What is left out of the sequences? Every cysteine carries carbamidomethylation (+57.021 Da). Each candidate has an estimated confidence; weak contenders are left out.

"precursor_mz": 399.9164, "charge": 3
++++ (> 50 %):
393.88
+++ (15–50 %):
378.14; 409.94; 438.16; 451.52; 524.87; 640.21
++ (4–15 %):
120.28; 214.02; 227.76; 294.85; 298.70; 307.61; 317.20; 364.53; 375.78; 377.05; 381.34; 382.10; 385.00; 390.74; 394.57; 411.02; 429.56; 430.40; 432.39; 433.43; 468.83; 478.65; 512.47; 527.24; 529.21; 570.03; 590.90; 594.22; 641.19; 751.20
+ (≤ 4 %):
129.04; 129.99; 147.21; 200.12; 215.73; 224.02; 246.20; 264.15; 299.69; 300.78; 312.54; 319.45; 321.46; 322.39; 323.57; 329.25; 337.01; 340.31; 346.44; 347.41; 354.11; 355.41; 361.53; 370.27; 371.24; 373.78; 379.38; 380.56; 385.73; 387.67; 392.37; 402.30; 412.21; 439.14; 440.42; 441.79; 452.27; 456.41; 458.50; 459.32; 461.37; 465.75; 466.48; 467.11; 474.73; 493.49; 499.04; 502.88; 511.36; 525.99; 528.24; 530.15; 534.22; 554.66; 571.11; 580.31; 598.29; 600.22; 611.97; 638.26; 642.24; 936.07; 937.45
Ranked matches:
  QIVEKGLLAAR (prob. 99%)
Chemical formula: C53H96N16O15
Order not shown by the fragments: Q1-I2, E4-K5, G6-L8
Assigned peaks: precursor-H2O 3+ at 393.88, y9 2+ at 478.65, b10 2+ at 512.47, y8 2+ at 429.56, b7-H2O 2+ at 375.78, y3 at 317.20, b5 at 598.29

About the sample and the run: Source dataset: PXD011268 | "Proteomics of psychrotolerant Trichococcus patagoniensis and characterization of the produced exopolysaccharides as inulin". The sample is from Trichococcus patagoniensis. The digest was prepared with trypsin. Fragmentation: CID; instrument: LTQ Orbitrap. Fragment tolerance: 0.5 m/z.